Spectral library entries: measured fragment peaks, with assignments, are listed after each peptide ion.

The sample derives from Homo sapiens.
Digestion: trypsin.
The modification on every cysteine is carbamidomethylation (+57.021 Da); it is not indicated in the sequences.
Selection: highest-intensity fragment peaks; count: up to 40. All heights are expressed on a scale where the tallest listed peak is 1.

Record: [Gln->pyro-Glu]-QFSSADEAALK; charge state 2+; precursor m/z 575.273
240.092 0.12 | 259.104 0.19 = b2
282.178 0.12 | 300.133 0.10
346.140 0.13 = b3 | 361.147 0.09
367.207 0.12 | 387.149 0.15 = ADEA internal
390.719 0.11 | 395.202 0.19
397.151 0.24 | 398.147 0.12
402.268 0.12 = y4 | 402.281 0.10
404.270 0.10 | 415.162 0.19 = b4-H2O
427.173 0.10 | 428.214 0.11
435.145 0.09 | 471.182 0.09
500.661 0.09 | 526.254 0.09
531.316 0.12 = y5 | 571.271 0.15
583.211 0.10 | 601.225 0.10 = b6-H2O
606.302 0.12 | 646.338 1.00 = y6
648.332 0.16 | 648.353 0.10
663.856 0.10 | 678.843 0.08
717.375 0.28 = y7 | 719.384 0.17
792.409 0.21 | 804.413 0.20 = y8
851.245 0.13 | 891.434 0.09 = y9
904.461 0.13 | 954.495 0.09
How sure: 99%

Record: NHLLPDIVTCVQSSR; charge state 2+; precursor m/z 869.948
252.108 0.20 = b2 | 261.131 0.05
318.113 0.05 | 335.135 0.07
348.164 0.12 = b3-NH3 | 350.215 0.04
365.191 0.47 = b3 | 392.229 0.04
393.232 0.05 | 433.255 0.05
450.283 0.04 = a4 | 461.246 0.10 = b4-NH3
477.243 0.08 = y4 | 478.275 0.96 = b4
494.170 0.04 | 495.177 0.04
572.194 0.04 | 631.308 0.06 = y11++
685.329 0.04 | 756.433 0.04
762.430 0.05 | 803.445 0.04 = b7
817.926 0.03 | 853.440 0.04
861.438 0.18 = prec-NH3++ | 890.483 0.04
902.512 0.07 = b8 | 936.464 0.04 = y8
937.451 0.03 | 1003.560 0.08 = b9
1049.543 0.05 = y9 | 1050.528 0.05
1080.568 0.04 | 1165.571 0.04
1261.621 1.00 = y11 | 1262.652 0.04 = b11
1374.705 0.23 = y12 | 1376.691 0.04
1487.784 0.03 = y13 | 1488.780 0.06 = y13 iso1
How sure: 99%